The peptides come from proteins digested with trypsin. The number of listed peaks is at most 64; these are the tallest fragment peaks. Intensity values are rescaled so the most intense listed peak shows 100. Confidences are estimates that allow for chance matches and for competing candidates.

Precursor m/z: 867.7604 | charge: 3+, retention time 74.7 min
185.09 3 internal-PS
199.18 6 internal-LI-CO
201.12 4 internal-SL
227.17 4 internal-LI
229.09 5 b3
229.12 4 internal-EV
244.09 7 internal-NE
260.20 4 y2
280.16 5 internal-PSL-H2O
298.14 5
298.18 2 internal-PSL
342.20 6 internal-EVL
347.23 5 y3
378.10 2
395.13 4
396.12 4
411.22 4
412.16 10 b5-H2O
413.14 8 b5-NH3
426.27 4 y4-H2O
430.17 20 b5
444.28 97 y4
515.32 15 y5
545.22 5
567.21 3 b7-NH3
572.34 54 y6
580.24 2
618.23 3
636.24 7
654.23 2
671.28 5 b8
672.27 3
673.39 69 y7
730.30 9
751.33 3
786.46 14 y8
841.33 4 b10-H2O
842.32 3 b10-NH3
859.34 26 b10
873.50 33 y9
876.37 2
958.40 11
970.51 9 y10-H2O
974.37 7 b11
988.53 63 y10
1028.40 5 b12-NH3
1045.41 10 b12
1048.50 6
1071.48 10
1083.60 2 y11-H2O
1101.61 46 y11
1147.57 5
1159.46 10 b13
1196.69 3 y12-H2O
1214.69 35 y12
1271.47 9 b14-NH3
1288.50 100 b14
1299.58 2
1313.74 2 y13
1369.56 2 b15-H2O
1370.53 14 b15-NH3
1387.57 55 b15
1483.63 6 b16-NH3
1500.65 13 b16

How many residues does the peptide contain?
The peptide is 27 residues long.

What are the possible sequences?
NGGSNPGSSTDANEVLIDSLTGAPSLK
Conf.: 0.99

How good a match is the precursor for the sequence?
The expected m/z is 867.7595, making the error +1.1 ppm.

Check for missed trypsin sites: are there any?
No missed cleavages.

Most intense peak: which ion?
m/z: 1288.50 | Ion: b14 | Description: the first 14 residues (NGGSNPGSSTDANE), charge 1+

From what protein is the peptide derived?
Endonuclease/exonuclease/phosphatase domain-containing protein (SMACR_09308, A0A8S8ZQK6), residues 407 to 433.